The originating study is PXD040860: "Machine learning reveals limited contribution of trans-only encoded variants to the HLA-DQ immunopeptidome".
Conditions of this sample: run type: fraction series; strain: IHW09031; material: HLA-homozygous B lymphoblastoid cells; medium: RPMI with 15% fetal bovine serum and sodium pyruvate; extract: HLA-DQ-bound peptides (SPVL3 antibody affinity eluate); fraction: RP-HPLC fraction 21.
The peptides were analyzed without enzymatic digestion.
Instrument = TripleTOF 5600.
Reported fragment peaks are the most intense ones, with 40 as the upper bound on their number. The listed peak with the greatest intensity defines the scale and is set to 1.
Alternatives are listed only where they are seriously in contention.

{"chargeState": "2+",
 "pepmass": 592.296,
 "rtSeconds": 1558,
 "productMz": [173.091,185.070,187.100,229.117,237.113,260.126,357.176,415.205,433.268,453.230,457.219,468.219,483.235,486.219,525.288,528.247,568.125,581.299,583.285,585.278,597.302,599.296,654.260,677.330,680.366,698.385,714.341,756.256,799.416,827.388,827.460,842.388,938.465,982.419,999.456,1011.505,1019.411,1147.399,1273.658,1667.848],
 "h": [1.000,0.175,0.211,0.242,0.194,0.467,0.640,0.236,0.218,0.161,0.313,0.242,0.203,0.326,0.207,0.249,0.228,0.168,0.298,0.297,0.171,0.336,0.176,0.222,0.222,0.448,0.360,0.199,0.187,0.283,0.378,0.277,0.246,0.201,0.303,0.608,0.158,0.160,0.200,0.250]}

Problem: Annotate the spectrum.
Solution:
173.091,y2 +PG
260.126,y3 +S
357.176,y4 +P
486.219,y5 +E
599.296,y6 +L
842.388,y9 +DAG
229.117,b2 +LD
457.219,b4 +LD
528.247,b5 +A
585.278,b6 +G
698.385,b7 +L
827.388,b8 +E
1011.505,b10 +PS
468.219,y5-18
581.299,y6-18
680.366,b7-18
799.416,a8
583.285,p-18^2

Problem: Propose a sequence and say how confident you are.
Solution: LDLDAGLEPSPG
Match confidence: 99%

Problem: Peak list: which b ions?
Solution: b2, b4, b5, b6, b7, b8 and b10.

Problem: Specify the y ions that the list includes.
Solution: y2, y3, y4, y5, y6 and y9.

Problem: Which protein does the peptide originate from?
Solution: Interleukin-21 receptor (IL21R, Q9HBE5), residues 402 to 413.

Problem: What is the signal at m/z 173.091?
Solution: The signal at m/z 173.091 is annotated y2: the last 2 residues (PG), charge 1+.